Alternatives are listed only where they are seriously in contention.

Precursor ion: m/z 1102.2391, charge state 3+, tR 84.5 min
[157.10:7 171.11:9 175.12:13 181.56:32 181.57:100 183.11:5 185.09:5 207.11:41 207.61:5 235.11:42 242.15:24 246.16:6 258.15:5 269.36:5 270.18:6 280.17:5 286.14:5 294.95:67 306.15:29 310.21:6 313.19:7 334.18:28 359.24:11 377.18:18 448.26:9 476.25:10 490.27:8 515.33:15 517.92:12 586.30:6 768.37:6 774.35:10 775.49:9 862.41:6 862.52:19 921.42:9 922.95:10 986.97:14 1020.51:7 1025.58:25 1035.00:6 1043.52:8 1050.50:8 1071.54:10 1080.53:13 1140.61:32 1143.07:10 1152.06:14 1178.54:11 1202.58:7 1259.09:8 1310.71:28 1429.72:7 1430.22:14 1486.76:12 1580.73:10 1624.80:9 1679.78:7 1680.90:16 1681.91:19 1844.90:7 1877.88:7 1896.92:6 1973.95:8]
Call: SFVISK(+42.01)SLNHPENEPSSVK(+42.01)DYSFLGVIAR - 0.40
Peak labels: y1 at 175.12, y2 at 246.16, y3 at 359.24, y5 at 515.33, y7 at 775.49, y8 at 862.52, y9 at 1025.58, y10 at 1140.61, y11 at 1310.71, y15 at 1680.90, y25 2+ at 1429.72, b2 at 235.11, b3 at 334.18, b14 at 1624.80, a2 at 207.11, internal LGV at 270.18, y25 2+ isotope at 1430.22, y15 isotope at 1681.91

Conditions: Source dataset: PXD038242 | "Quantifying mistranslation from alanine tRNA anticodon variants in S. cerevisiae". Organism of origin: Saccharomyces cerevisiae. Enzyme used for proteolysis: trypsin. Instrument: Orbitrap Eclipse (fragmentation by HCD).